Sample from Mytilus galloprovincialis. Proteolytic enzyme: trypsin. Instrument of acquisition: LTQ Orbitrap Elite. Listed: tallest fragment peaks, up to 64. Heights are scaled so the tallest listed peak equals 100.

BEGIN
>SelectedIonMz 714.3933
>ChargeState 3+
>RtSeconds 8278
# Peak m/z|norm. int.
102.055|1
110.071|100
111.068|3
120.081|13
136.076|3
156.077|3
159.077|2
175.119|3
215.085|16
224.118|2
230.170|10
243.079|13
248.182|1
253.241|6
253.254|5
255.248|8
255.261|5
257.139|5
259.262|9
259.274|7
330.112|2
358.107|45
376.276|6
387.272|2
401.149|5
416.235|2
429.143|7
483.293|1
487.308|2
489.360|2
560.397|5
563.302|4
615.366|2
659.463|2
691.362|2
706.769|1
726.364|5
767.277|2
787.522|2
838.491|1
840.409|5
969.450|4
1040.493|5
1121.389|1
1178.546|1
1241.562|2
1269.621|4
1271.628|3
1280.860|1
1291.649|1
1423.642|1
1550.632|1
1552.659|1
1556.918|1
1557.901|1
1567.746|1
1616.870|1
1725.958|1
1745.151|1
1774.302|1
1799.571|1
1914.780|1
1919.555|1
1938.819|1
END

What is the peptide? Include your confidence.
[TMT6plex]-GEFYNEASNLQVAIK[TMT6plex] (confident, 99%)

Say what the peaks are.
102.06 imm. E; 120.08 imm. F; 136.08 imm. Y; 230.17 whole tag; 376.28 y1; 416.24 b2; 489.36 y2; 560.40 y3; 563.30 b3; 659.46 y4; 726.36 b4; 787.52 y5; 840.41 b5; 969.45 b6; 1040.49 b7; 1241.56 b9

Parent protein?
NADH dehydrogenase [ubiquinone] flavoprotein 1, mitochondrial (MGAL_10B050832, A0A8B6BFI3), residues 165 to 179.

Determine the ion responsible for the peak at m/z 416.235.
For m/z 416.235, the assignment is b2: the first 2 residues (GE), charge 1+.